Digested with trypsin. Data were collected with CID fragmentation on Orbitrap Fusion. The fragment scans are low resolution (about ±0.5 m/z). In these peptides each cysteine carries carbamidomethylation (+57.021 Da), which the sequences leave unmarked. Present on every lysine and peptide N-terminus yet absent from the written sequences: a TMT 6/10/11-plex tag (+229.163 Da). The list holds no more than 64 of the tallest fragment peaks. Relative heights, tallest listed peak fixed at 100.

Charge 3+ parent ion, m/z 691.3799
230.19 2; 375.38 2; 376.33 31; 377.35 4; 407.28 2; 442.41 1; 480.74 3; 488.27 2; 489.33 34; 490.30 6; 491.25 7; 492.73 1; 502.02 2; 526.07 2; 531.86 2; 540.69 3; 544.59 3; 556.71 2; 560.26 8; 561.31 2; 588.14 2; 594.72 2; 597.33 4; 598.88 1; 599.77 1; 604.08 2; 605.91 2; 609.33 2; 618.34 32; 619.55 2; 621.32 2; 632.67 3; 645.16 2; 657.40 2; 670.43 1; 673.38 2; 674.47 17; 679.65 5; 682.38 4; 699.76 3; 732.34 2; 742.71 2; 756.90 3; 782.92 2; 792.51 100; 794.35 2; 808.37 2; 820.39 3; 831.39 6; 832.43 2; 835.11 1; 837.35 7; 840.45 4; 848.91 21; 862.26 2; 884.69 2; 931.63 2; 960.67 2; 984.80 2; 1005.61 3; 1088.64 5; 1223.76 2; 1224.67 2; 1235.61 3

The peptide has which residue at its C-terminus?
Residue: lysine (K).

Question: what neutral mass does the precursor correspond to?
The value is 2071.118 Da, the product of (m/z − 1.00728) and 3.

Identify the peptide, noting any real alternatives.
NFPGSVEQFYNALK, probability 0.99

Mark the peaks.
  376.33 y1
  489.33 y2
  674.47 y4
  837.35 y5
  491.25 b2
  588.14 b3
  645.16 b4
  831.39 b6
  960.67 b7
  480.74 b7++
  1088.64 b8
  1235.61 b9
  618.34 b9++
  699.76 b10++
  756.90 b11++
  792.51 b12++
  848.91 b13++
  820.39 y5-NH3
  609.33 b9-H2O++
  560.26 y3 or a3
  377.35 y1 isotope
  490.30 y2 isotope
  832.43 b6 isotope

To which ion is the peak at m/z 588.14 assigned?
m/z 588.14 corresponds to b3, i.e. the first 3 residues (NFP), charge 1+.

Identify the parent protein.
Fe-hydrogenase (PAPYR_6388, A0ABQ8UFD4), residues 263 to 276 (shared; other genes: 4).

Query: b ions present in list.
b2, b3, b4, b6, b7, b8, b9, b10, b11, b12 and b13.